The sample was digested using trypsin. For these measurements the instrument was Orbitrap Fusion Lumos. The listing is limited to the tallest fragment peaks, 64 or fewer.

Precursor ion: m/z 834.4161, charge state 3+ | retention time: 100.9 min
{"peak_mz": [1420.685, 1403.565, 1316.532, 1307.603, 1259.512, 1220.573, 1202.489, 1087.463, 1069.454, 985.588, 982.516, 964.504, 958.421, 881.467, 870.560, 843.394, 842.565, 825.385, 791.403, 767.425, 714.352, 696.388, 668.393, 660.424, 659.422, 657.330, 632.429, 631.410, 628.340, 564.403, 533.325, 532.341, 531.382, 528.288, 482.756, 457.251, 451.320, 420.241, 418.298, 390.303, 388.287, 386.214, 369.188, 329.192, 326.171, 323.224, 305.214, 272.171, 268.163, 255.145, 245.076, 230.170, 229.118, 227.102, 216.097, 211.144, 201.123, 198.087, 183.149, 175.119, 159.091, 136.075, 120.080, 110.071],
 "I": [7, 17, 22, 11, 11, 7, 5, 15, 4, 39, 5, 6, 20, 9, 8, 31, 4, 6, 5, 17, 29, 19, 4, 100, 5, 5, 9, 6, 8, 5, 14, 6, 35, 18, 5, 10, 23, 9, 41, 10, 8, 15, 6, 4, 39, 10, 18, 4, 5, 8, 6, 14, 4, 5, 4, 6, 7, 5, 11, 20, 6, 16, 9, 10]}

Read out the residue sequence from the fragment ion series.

Precursor record: m/z 834.4161 | charge 3+ | neutral mass 2500.226 Da.

y-ion series, C-terminus onward, starting at 19.018 (water plus a proton):
y1 175.119: +156.101 = R
y2 272.171: +97.052 = P
y3 329.192: +57.021 = G
y4 386.214: +57.022 = G
y5 457.251: +71.037 = A
y6 528.288: +71.037 = A
y7 657.330: +129.042 = E
y8 714.352: +57.022 = G
y9 843.394: +129.042 = E
y10 958.421: +115.027 = D
y11 1087.463: +129.042 = E
y12 1202.489: +115.026 = D
y13 1259.512: +57.023 = G
y14 1316.532: +57.020 = G
y15 1403.565: +87.033 = S
The last y ion falls 1097.67 short of MH+, which corresponds to residues not identified by this step

Reading from the N-terminal end, the b series starts at a proton (1.007):
b1 418.298: +417.291 = L/I with the terminal +304.21
b2 531.382: +113.084 = L/I
b3 660.424: +129.042 = E
b5 870.560: +210.136 = a gap (could be L/I + P, in either order)
b6 985.588: +115.028 = D

b 985.588 plus y 1403.565 differs from the neutral mass plus two protons by 113.09 = L/I

Combined: [TMTpro]-LLE{210.136}DLSGGDEDEGEAAGGPR. These steps give only the mass of each gap. Any L could be I.

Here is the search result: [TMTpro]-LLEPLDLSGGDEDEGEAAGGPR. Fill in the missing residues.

210.136 = PL (calculated 210.137)
Total: 2500.225 Da calculated, 2500.226 Da from the precursor.

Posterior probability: 99%
Interpreted peaks: y1 175.119; y2 272.171; y3 329.192; y4 386.214; y5 457.251; y6 528.288; y7 657.330; y8 714.352; y9 843.394; y10 958.421; y11 1087.463; y12 1202.489; y13 1259.512; y14 1316.532; y15 1403.565; b1 418.298; b2 531.382; b3 660.424; b5 870.560; b6 985.588; y2-17 255.145; y4-17 369.188; y9-18 825.385; y11-18 1069.454; a1 390.303; a3 632.429; a5 842.565; int(PL-28) 183.149; int(LS) 201.123; int(PL) 211.144; int(EP) 227.102; int(LD) 229.118; int(DE) 245.076; int(PLD) 326.171; whole tag 305.214